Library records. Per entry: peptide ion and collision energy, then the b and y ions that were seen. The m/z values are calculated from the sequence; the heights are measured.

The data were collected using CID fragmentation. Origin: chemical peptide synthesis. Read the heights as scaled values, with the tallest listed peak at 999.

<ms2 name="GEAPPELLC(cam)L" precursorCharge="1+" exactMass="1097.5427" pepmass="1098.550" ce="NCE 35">
<x>355.161 405.217 452.214 518.301 581.257 647.343 694.341 744.396 807.425 841.449 912.486 967.455 1041.529</x>
<intensity>2 1 1 4 23 2 168 52 446 999 243 311 2</intensity>
<annotation>"b4" "y3" "b5" "y4" "b6" "y5" "b7" "y6" "b8" "y7" "y8" "b9" "y9"</annotation>
</ms2>

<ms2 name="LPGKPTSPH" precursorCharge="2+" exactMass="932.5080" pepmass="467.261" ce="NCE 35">
<x>156.077 211.144 247.160 253.130 268.166 269.635 333.682 340.162 341.200 362.193 389.727 396.261 410.719 493.313 538.262 594.361 666.357 681.393 723.378 778.446 820.431</x>
<intensity>49 35 1 53 14 7 16 11 3 46 13 127 999 5 328 11 15 41 139 35 39</intensity>
<annotation>"y1" "b2" "b5^2" "y2" "b3" "y5^2" "y6^2" "y3" "b7^2" "y7^2" "b8^2" "b4" "y8^2" "b5" "y5" "b6" "y6" "b7" "y7" "b8" "y8"</annotation>
</ms2>

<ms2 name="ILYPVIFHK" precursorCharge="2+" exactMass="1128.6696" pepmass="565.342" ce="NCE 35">
<x>227.175 272.666 284.172 322.200 370.726 390.239 431.240 452.258 487.292 492.289 508.800 544.324 586.360 643.393 699.444 740.445 846.512 903.509 983.571 1016.593</x>
<intensity>264 1 13 5 65 150 42 999 8 2 80 44 11 39 21 932 11 528 33 22</intensity>
<annotation>"b2" "y4^2" "y2" "y5^2" "y6^2" "b3" "y3" "y7^2" "b4" "b8^2" "y8^2" "y4" "b5" "y5" "b6" "y6" "b7" "y7" "b8" "y8"</annotation>
</ms2>

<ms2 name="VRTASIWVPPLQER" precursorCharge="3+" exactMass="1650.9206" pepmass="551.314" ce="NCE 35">
<x>175.119 179.116 256.177 258.150 273.156 304.162 314.692 321.682 357.224 370.208 407.732 419.743 428.262 432.220 457.266 505.793 512.782 515.294 545.304 554.319 569.324 628.378 642.357 648.359 674.890 698.883 739.410 739.412 776.933 814.457 838.478 913.525 1024.557 1220.715</x>
<intensity>3 1 1 6 1 2 1 7 3 999 106 75 4 3 892 76 26 5 3 1 1 28 61 3 5 1 805 805 1 154 22 387 2 1</intensity>
<annotation>"y1" "b3^2" "b2" "b5^2" "y4^2" "y2" "b6^2" "y5^2" "b3" "y6^2" "b7^2" "y7^2" "b4" "y3" "b8^2" "b9^2" "y8^2" "b5" "y4" "b10^2" "y9^2" "b6" "y5" "y11^2" "b12^2" "y12^2" "y6" "b13^2" "y13^2" "b7" "y7" "b8" "y8" "b11"</annotation>
</ms2>

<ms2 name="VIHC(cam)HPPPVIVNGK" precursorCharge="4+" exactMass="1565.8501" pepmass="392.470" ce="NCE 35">
<x>147.113 159.592 204.134 209.126 213.160 216.441 255.628 265.668 281.143 313.494 315.203 318.177 324.158 346.517 350.219 353.210 384.211 406.553 412.255 417.234 417.246 421.211 452.240 460.782 469.737 474.255 489.934 510.249 519.271 529.311 530.330 575.813 609.327 625.347 629.398 647.308 682.369 726.451 734.398 938.466 1037.535 1150.619</x>
<intensity>16 4 8 51 7 2 10 90 2 39 7 139 5 18 5 5 94 1 1 371 371 14 12 6 150 5 5 19 999 29 118 427 3 14 4 7 1 1 1 1 1 1</intensity>
<annotation>"y1" "y3^2" "y2" "y4^2" "b2" "b5^3" "b4^2" "y5^2" "b7^3" "b8^3" "y6^2" "y3" "b5^2" "b9^3" "b3" "y10^3" "b10^3" "y11^3" "y8^2" "b11^3" "y4" "b7^2" "y12^3" "y9^2" "b8^2" "b13^3" "y13^3" "b4" "b9^2" "y10^2" "y5" "b10^2" "y11^2" "b11^2" "y6" "b5" "b12^2" "y7" "y13^2" "b8" "b9" "b10"</annotation>
</ms2>